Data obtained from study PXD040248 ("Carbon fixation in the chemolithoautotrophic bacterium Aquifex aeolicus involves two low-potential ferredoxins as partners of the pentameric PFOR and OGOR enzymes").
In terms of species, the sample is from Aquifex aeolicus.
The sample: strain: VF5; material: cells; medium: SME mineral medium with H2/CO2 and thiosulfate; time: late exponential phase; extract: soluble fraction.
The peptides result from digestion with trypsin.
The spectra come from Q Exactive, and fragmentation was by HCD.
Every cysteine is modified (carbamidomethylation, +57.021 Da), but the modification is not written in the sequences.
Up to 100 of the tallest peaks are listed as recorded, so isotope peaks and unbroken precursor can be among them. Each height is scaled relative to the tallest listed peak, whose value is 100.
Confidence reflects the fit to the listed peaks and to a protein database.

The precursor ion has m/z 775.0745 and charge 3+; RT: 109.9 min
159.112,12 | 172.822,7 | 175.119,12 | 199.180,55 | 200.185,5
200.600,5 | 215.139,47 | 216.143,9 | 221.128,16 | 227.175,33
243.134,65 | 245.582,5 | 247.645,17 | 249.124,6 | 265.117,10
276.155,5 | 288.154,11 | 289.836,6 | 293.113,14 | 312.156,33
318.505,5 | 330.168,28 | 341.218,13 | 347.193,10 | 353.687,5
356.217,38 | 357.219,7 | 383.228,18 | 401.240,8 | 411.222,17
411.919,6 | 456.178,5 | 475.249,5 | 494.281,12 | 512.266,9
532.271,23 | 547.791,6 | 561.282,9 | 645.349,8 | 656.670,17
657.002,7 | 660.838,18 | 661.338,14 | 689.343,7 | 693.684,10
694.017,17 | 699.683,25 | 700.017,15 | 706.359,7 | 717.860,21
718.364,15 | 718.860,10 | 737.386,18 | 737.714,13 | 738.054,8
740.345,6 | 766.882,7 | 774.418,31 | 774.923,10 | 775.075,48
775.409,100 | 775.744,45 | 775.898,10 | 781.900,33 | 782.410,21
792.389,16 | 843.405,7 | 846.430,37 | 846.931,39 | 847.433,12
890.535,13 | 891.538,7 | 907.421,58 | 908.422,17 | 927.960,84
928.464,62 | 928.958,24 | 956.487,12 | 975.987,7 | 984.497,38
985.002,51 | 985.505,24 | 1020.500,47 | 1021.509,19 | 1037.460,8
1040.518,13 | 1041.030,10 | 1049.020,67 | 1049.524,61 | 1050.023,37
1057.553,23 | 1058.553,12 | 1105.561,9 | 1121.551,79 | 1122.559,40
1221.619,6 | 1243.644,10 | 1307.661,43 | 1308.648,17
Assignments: y1 (175.119), y3 (494.281), y3++ (247.645), y5 (706.359), y5++ (353.687), y8++ (547.791), y10++ (660.838), y11++ (717.860), y12++ (781.900), y13++ (846.430), y14++ (927.960), y15++ (984.497), y15+++ (656.670), y16++ (1049.020), y16+++ (699.683), y17++ (1105.561), b2 (227.175), b3 (356.217), y5-NH3 (689.343), y15-NH3++ (975.987), y16-NH3++ (1040.518), a2 (199.180), prec+++ (775.075), a2 isotope (200.185), b3 isotope (357.219), y15+++ isotope (657.002), y10++ isotope (661.338), y16+++ isotope (700.017), y11++ isotope (718.364), y11++ 2nd isotope (718.860), prec+++ isotope (775.409), prec+++ 2nd isotope (775.744), y13++ isotope (846.931), y13++ 2nd isotope (847.433), y14++ isotope (928.464), y14++ 2nd isotope (928.958), y15++ isotope (985.002), y15++ 2nd isotope (985.505), y16++ isotope (1049.524), y16++ 2nd isotope (1050.023)
Best hit: LLELYEKNPEFIQPDYRR (prob. 99%)
Mods: none
Molecular formula: C107H163N27O31
Calculated mass: 2322.2008 Da
Mass error: +0.4 ppm
Protein: Methionine--tRNA ligase (metG, O67298)
Residues: 173-190
Order taken from the database: P9-E10, F11-Q13, P14-D15, Y16-R17
Probable co-eluting peptide: LESVTLDM[Oxidation]LGQAEK, 2+, precursor 775.39. Ions: b2 (243.134), y2 (276.155), b3 (330.168), y3 (347.193), y4 (475.249), y5 (532.271), y7 (792.389), y8 (907.421), y9 (1020.500), y10 (1121.551)